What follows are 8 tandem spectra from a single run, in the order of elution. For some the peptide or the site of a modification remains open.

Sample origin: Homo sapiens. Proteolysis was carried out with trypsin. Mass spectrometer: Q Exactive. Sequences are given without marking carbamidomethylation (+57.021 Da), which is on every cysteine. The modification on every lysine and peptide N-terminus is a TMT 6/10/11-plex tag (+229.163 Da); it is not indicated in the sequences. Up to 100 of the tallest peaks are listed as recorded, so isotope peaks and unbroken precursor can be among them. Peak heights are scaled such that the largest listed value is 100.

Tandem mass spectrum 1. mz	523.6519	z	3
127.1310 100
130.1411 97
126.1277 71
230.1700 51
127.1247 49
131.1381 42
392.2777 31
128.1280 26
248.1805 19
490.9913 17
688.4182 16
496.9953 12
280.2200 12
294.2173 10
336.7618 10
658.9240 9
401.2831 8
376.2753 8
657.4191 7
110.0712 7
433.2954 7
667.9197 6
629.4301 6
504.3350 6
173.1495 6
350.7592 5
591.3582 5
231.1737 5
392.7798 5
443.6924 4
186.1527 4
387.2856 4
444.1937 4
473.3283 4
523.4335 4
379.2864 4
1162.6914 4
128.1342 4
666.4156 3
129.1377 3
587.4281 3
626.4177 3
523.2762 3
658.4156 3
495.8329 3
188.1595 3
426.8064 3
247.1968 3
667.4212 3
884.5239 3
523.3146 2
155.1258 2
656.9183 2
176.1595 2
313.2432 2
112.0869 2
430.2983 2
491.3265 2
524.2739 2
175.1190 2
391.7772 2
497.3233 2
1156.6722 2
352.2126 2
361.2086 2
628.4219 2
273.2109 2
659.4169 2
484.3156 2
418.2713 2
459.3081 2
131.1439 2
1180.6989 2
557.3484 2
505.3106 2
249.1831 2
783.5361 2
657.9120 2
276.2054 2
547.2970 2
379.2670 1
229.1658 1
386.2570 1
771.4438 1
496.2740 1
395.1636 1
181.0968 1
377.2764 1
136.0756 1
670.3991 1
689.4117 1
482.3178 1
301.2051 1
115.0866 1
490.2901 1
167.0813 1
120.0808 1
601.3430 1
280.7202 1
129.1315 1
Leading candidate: KLT(ph)PSAGK (99%)
Modified residues: phosphorylation on T3; Intensity explained: 70%; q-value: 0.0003; Order not shown by the fragments: P4-S5
What each peak is: tag reporter at 126.1277; tag reporter at 127.1247; tag reporter at 127.1310; tag reporter at 128.1280; tag reporter at 128.1342; tag reporter at 129.1315; tag reporter at 129.1377; tag reporter at 130.1411; tag reporter at 131.1381; tag reporter at 131.1439; whole tag at 230.1700; whole tag isotope at 231.1737; b1(2+) at 294.2173; b2(2+) at 350.7592; y1 at 376.2753; y1 isotope at 377.2764; b3-H3PO4(2+) at 392.2777; b3-H3PO4(2+) isotope at 392.7798; y2 at 433.2954; b5-H3PO4(2+) at 484.3156; precursor-H3PO4(3+) at 490.9913; precursor-H3PO4(3+) isotope at 491.3265; y3 at 504.3350; b1 at 587.4281; y5 at 688.4182

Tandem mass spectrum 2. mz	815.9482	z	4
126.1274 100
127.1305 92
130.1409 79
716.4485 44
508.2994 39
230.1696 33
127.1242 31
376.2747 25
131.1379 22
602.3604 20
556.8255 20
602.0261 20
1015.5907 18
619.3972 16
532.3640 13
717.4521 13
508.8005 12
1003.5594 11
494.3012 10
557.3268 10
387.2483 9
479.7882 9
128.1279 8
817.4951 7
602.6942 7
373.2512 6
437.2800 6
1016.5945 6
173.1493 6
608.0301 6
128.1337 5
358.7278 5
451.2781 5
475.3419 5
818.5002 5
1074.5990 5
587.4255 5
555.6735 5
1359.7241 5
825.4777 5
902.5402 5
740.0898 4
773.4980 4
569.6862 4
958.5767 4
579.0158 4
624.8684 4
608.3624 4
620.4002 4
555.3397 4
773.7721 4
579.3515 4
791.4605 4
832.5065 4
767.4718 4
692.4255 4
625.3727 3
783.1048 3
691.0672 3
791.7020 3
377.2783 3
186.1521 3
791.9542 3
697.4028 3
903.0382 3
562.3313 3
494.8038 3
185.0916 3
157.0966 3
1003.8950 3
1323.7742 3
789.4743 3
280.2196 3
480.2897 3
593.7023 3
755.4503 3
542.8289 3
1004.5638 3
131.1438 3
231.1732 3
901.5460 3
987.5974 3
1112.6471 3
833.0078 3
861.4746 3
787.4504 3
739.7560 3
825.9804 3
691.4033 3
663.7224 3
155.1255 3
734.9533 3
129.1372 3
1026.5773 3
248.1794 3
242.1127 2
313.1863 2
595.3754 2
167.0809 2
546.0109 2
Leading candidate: KGEQGGPPPKAS(ph)PSTAGETPSGVK (98%)
Modified residues: phosphorylation on S12; Intensity explained: 77%; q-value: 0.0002; Order not shown by the fragments: G2-E3, P8-K10, P13-T15, G17-T19
What each peak is: tag reporter at 126.1274; tag reporter at 127.1242; tag reporter at 127.1305; tag reporter at 128.1279; tag reporter at 128.1337; tag reporter at 129.1372; tag reporter at 130.1409; tag reporter at 131.1379; tag reporter at 131.1438; internal GV at 157.0966; internal PS-H2O at 167.0809; internal PS at 185.0916; whole tag at 230.1696; whole tag isotope at 231.1732; internal PSG at 242.1127; y5(2+) at 358.7278; y1 at 376.2747; y1 isotope at 377.2783; b3(2+) at 387.2483; b4(2+) at 451.2781; y2 at 475.3419; b5(2+) at 479.7882; b5(2+) isotope at 480.2897; b6(2+) at 508.2994; b6(2+) isotope at 508.8005; y3 at 532.3640; b10(3+) at 555.3397; b10(3+) isotope at 555.6735; b7(2+) at 556.8255; b7(2+) isotope at 557.3268; b11(3+) at 579.0158; b11(3+) isotope at 579.3515; b1 at 587.4255; y4 at 619.3972; y4 isotope at 620.4002; y5 at 716.4485; y5 isotope at 717.4521; b10(2+) at 832.5065; b10(2+) isotope at 833.0078; b4 at 901.5460; b12-H3PO4(2+) at 902.5402; b12-H3PO4(2+) isotope at 903.0382; b5 at 958.5767; a6 at 987.5974; y8 at 1003.5594; y8 isotope at 1004.5638; b6 at 1015.5907; b6 isotope at 1016.5945; y9 at 1074.5990; b7 at 1112.6471; y12 at 1359.7241

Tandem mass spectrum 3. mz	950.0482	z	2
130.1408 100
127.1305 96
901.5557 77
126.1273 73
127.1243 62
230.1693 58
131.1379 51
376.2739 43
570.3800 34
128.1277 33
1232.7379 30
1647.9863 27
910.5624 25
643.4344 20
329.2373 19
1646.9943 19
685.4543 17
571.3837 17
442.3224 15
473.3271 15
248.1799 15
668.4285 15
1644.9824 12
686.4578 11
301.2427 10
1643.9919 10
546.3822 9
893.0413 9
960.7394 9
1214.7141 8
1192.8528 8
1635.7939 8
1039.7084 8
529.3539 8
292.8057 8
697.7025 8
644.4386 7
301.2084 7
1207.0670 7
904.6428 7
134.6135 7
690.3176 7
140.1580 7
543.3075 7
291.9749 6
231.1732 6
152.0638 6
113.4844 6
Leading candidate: VISRPPPSVS(ph)PPK (70%) or VISRPPPS(ph)VSPPK (25%)
The peaks do not settle the modification site.
What each peak is, assuming the first: tag reporter at 126.1273; tag reporter at 127.1243; tag reporter at 127.1305; tag reporter at 128.1277; tag reporter at 130.1408; tag reporter at 131.1379; whole tag at 230.1693; whole tag isotope at 231.1732; a1 at 301.2427; b1 at 329.2373; y1 at 376.2739; b2 at 442.3224; y2 at 473.3271; b3 at 529.3539; y3 at 570.3800; y3 isotope at 571.3837; b4-NH3 at 668.4285; b4 at 685.4543; b4 isotope at 686.4578

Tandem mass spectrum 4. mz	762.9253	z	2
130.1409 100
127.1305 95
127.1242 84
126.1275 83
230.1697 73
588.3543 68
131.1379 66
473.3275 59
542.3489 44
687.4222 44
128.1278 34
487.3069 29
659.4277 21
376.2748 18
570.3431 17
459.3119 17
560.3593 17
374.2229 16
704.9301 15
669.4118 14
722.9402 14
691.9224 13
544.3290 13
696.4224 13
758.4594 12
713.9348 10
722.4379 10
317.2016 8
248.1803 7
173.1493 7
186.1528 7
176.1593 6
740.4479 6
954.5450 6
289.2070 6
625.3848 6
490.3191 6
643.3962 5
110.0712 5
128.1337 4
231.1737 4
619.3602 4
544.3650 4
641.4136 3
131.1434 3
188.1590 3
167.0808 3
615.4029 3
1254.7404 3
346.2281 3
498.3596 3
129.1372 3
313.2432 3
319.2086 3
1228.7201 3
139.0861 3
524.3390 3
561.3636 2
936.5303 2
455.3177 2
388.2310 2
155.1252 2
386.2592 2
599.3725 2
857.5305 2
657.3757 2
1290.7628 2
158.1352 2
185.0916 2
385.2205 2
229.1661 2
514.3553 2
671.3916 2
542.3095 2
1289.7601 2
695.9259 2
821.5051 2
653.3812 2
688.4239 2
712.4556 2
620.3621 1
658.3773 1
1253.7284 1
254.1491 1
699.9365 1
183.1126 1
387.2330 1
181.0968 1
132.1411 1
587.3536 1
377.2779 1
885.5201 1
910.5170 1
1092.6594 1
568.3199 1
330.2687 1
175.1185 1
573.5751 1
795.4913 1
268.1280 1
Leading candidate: SGLTVPTS(ph)PK (75%) or SGLTVPT(ph)SPK (25%)
The peaks do not settle the modification site.
What each peak is, assuming the first: tag reporter at 126.1275; tag reporter at 127.1242; tag reporter at 127.1305; tag reporter at 128.1278; tag reporter at 128.1337; tag reporter at 129.1372; tag reporter at 130.1409; tag reporter at 131.1379; tag reporter at 131.1434; tag reporter isotope at 132.1411; whole tag at 230.1697; whole tag isotope at 231.1737; a1 at 289.2070; b1 at 317.2016; a2 at 346.2281; b2 at 374.2229; y1 at 376.2748; y1 isotope at 377.2779; y2-H2O at 455.3177; a3 at 459.3119; y2 at 473.3275; b3 at 487.3069; y3-H3PO4 at 542.3489; a4 at 560.3593; a4 isotope at 561.3636; b4-H2O at 570.3431; b4 at 588.3543; y4-H3PO4 at 643.3962; a5 at 659.4277; b5-H2O at 669.4118; b5 at 687.4222; b5 isotope at 688.4239; precursor-H3PO4(2+) at 713.9348; y5-H3PO4 at 740.4479; a7 at 857.5305; b7 at 885.5201; b8-H3PO4 at 954.5450

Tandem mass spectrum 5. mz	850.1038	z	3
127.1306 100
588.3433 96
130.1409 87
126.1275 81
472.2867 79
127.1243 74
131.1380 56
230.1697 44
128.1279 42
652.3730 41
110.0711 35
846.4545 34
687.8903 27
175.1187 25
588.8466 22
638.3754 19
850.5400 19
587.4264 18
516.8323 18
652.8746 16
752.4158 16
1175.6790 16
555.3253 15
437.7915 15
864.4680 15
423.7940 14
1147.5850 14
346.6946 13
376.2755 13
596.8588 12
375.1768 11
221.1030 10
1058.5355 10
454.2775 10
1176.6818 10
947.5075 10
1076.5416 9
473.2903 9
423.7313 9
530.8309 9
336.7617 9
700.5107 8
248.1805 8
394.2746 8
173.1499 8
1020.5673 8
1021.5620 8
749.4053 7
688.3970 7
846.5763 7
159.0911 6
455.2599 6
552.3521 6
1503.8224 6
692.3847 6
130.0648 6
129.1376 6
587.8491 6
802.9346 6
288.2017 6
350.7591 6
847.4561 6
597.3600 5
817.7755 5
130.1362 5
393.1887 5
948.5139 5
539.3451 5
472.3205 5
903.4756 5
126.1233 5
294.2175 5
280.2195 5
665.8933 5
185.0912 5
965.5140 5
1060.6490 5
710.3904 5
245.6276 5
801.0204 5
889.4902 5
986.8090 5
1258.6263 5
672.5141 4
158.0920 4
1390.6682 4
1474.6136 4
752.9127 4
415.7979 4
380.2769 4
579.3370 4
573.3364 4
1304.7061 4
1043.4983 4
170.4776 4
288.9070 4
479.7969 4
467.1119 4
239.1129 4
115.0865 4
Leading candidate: KLSSWDQAETPGHT(ph)PSLR (99%)
Modified residues: phosphorylation on T14; Intensity explained: 78%; Order not shown by the fragments: P11-T14, P15-S16
What each peak is: imm H at 110.0711; tag reporter at 126.1233; tag reporter at 126.1275; tag reporter at 127.1243; tag reporter at 127.1306; tag reporter at 128.1279; tag reporter at 129.1376; tag reporter at 130.1362; tag reporter at 130.1409; tag reporter at 131.1380; y1-NH3 at 158.0920; imm W at 159.0911; y1 at 175.1187; internal PS at 185.0912; whole tag at 230.1697; y2 at 288.2017; b1(2+) at 294.2175; y6-H3PO4(2+) at 346.6946; b2(2+) at 350.7591; internal TPGH at 393.1887; b3(2+) at 394.2746; y8-H3PO4(2+) at 423.7313; b4(2+) at 437.7915; y4-H2O at 454.2775; y4-NH3 at 455.2599; y4 at 472.2867; y4 isotope at 473.2903; b5(2+) at 530.8309; y5-H3PO4 at 555.3253; b6-H2O(2+) at 579.3370; b1 at 587.4264; b6(2+) at 588.3433; b6(2+) isotope at 588.8466; b7(2+) at 652.3730; b7(2+) isotope at 652.8746; a2 at 672.5141; b8(2+) at 687.8903; b8(2+) isotope at 688.3970; y6-H3PO4 at 692.3847; b2 at 700.5107; y7-H3PO4 at 749.4053; b9(2+) at 752.4158; b9(2+) isotope at 752.9127; b10(2+) at 802.9346; y8-H3PO4 at 846.4545; y8-H3PO4 isotope at 847.4561; y9-H3PO4 at 947.5075; y9-H3PO4 isotope at 948.5139; b5 at 1060.6490; y10-H3PO4 at 1076.5416; y11-H3PO4 at 1147.5850; b6 at 1175.6790; b6 isotope at 1176.6818; y13-H3PO4 at 1390.6682; b9 at 1503.8224

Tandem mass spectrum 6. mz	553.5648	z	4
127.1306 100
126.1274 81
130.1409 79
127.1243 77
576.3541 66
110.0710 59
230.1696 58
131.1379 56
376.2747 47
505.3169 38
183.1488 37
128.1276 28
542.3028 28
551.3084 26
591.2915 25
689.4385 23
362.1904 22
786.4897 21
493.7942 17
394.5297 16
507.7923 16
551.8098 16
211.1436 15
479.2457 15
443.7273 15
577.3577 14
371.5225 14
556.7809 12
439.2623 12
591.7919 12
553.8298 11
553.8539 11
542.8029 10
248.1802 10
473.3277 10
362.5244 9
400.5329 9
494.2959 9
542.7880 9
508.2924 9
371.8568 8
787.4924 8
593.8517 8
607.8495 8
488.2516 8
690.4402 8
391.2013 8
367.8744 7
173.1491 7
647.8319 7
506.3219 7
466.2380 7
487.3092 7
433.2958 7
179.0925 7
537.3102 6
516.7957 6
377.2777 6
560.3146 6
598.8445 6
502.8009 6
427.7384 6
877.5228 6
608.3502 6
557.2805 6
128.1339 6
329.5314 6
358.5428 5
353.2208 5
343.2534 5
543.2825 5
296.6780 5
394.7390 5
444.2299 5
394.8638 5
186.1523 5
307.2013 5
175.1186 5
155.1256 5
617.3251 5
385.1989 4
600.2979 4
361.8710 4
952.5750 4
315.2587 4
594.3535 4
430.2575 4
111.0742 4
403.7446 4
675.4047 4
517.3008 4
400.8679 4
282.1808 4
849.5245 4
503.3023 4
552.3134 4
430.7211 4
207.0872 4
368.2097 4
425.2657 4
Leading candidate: HRS(ph)LTAHSLLPLAEK (98%)
Modified residues: phosphorylation on S3; Intensity explained: 75%; Order not shown by the fragments: H1-A6
What each peak is: imm H at 110.0710; imm H isotope at 111.0742; tag reporter at 126.1274; tag reporter at 127.1243; tag reporter at 127.1306; tag reporter at 128.1276; tag reporter at 128.1339; tag reporter at 130.1409; tag reporter at 131.1379; internal LP-CO at 183.1488; internal LP at 211.1436; whole tag at 230.1696; internal PLA at 282.1808; b3-H3PO4(2+) at 296.6780; b4-H3PO4(2+) at 353.2208; b7(3+) at 371.5225; b7(3+) isotope at 371.8568; y1 at 376.2747; y1 isotope at 377.2777; b8(3+) at 400.5329; b8(3+) isotope at 400.8679; b5-H3PO4(2+) at 403.7446; b6-H3PO4(2+) at 439.2623; b5-H2O(2+) at 443.7273; b5-H2O(2+) isotope at 444.2299; b6-H2O(2+) at 479.2457; y2-H2O at 487.3092; b6(2+) at 488.2516; y2 at 505.3169; y2 isotope at 506.3219; b7-H3PO4(2+) at 507.7923; b7-H3PO4(2+) isotope at 508.2924; b8-H3PO4(2+) at 551.3084; b8-H3PO4(2+) isotope at 551.8098; b8-H3PO4(2+) 2nd isotope at 552.3134; b7(2+) at 556.7809; b7(2+) isotope at 557.2805; y3 at 576.3541; y3 isotope at 577.3577; b8-H2O(2+) at 591.2915; b8-H2O(2+) isotope at 591.7919; b8(2+) at 600.2979; b9-H3PO4(2+) at 607.8495; b9-H3PO4(2+) isotope at 608.3502; b9-H2O(2+) at 647.8319; y4 at 689.4385; y4 isotope at 690.4402; y5 at 786.4897; y5 isotope at 787.4924; b6-H3PO4 at 877.5228

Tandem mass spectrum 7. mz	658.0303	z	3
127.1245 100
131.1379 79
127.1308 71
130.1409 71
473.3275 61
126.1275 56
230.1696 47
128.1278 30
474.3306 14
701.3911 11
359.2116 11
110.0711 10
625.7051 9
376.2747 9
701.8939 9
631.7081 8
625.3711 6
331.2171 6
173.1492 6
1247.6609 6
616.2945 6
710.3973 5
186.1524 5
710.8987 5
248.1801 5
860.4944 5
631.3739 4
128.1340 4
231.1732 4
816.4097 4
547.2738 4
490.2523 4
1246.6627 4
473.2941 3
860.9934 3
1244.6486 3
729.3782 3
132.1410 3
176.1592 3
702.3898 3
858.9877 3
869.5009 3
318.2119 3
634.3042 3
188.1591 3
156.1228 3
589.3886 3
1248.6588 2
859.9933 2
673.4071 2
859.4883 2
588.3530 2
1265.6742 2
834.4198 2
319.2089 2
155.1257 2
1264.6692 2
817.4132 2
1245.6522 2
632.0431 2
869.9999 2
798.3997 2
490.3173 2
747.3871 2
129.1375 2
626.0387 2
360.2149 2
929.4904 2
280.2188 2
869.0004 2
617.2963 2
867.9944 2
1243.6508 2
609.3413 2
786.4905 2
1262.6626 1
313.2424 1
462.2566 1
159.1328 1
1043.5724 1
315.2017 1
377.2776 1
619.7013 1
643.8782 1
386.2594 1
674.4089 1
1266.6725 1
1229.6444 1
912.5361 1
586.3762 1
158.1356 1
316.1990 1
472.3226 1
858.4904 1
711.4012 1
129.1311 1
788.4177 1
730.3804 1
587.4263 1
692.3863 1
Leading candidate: EMGSLS(ph)IKDPK (95%)
Modified residues: phosphorylation on S6; Intensity explained: 81%; Order not shown by the fragments: S6-K8
What each peak is: tag reporter at 126.1275; tag reporter at 127.1245; tag reporter at 127.1308; tag reporter at 128.1278; tag reporter at 128.1340; tag reporter at 129.1311; tag reporter at 129.1375; tag reporter at 130.1409; tag reporter at 131.1379; tag reporter isotope at 132.1410; whole tag at 230.1696; whole tag isotope at 231.1732; a1 at 331.2171; b1 at 359.2116; b1 isotope at 360.2149; y1 at 376.2747; y1 isotope at 377.2776; a2 at 462.2566; y2 at 473.3275; y2 isotope at 474.3306; b2 at 490.2523; b3 at 547.2738; internal IKD at 586.3762; y3 at 588.3530; b4-H2O at 616.2945; b4-H2O isotope at 617.2963; precursor-H3PO4(3+) at 625.3711; precursor-H3PO4(3+) isotope at 625.7051; precursor-H3PO4(3+) 2nd isotope at 626.0387; b4 at 634.3042; b8-H3PO4(2+) at 643.8782; b9-H3PO4(2+) at 701.3911; b9-H3PO4(2+) isotope at 701.8939; b9-H3PO4(2+) 2nd isotope at 702.3898; b5-H2O at 729.3782; b5-H2O isotope at 730.3804; b5 at 747.3871; b6-H3PO4 at 816.4097; b6-H3PO4 isotope at 817.4132; b7-H3PO4 at 929.4904

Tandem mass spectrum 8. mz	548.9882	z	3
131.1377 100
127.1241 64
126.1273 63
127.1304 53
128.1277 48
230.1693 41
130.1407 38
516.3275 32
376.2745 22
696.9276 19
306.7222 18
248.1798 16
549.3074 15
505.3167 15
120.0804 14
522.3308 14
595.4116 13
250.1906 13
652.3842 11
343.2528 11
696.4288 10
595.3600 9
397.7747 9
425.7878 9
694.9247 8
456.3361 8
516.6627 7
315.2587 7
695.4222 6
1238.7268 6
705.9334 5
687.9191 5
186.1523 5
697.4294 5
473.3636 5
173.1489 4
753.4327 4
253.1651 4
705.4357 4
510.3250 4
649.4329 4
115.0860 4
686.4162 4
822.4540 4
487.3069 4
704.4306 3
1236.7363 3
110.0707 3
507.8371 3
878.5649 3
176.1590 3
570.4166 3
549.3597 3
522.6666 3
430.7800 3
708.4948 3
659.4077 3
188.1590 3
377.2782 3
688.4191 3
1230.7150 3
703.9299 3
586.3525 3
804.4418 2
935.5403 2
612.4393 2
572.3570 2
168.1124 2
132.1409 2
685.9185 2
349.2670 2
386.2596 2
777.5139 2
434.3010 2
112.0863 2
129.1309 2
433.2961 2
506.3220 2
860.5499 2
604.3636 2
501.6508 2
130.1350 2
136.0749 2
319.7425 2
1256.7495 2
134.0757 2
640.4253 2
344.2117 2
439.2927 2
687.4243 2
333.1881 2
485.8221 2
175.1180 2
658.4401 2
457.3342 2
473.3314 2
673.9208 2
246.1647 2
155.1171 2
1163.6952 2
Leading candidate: ILRLS(ph)TFEK (99%)
Modified residues: phosphorylation on S5; Intensity explained: 69%; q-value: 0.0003; Order not shown by the fragments: L4-S5
What each peak is: imm R-NH3 at 112.0863; imm F at 120.0804; tag reporter at 126.1273; tag reporter at 127.1241; tag reporter at 127.1304; tag reporter at 128.1277; tag reporter at 129.1309; tag reporter at 130.1350; tag reporter at 130.1407; tag reporter at 131.1377; tag reporter isotope at 132.1409; whole tag at 230.1693; y2(2+) at 253.1651; b3(2+) at 306.7222; a1 at 315.2587; b1 at 343.2528; y1 at 376.2745; y1 isotope at 377.2782; b5-H3PO4(2+) at 397.7747; b2 at 456.3361; y2-H2O at 487.3069; y2 at 505.3167; y2 isotope at 506.3220; precursor-H3PO4(3+) at 516.3275; precursor-H3PO4(3+) isotope at 516.6627; b8-H3PO4(2+) at 586.3525; b3-NH3 at 595.4116; b3 at 612.4393; y3 at 652.3842; b4-NH3 at 708.4948; y4 at 753.4327; y5-H3PO4 at 822.4540; y6-H3PO4 at 935.5403